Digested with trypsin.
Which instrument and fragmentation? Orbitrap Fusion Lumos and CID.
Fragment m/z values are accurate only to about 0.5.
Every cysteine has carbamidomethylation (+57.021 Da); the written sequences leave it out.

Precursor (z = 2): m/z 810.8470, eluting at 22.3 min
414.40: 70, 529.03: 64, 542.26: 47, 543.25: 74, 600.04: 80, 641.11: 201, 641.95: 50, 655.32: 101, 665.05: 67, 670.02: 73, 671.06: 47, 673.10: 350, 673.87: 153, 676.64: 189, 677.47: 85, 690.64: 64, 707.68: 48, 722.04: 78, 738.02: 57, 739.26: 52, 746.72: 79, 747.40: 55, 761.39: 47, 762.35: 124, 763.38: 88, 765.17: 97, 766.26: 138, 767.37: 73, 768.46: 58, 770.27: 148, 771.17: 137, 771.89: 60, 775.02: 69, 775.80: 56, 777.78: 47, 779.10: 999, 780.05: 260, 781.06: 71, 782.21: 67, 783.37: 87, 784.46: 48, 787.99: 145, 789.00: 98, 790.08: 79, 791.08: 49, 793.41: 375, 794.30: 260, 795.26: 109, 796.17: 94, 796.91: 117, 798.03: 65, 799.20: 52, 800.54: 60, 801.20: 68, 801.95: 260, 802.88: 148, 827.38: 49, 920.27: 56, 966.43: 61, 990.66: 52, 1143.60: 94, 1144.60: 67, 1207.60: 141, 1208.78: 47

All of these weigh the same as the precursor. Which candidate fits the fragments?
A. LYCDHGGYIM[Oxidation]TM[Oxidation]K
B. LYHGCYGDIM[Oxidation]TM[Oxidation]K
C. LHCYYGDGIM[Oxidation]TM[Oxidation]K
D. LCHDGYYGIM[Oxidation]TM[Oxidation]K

Answer B: LYHGCYGDIM[Oxidation]TM[Oxidation]K.

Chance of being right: 99%
Marked peaks: 542.26 is y4, 655.32 is y5, 673.10 is y11(2+), 770.27 is y6, 801.95 is parent-H2O(2+), 827.38 is y7, 966.43 is b8, 1207.60 is y10, 1208.78 is y10 iso1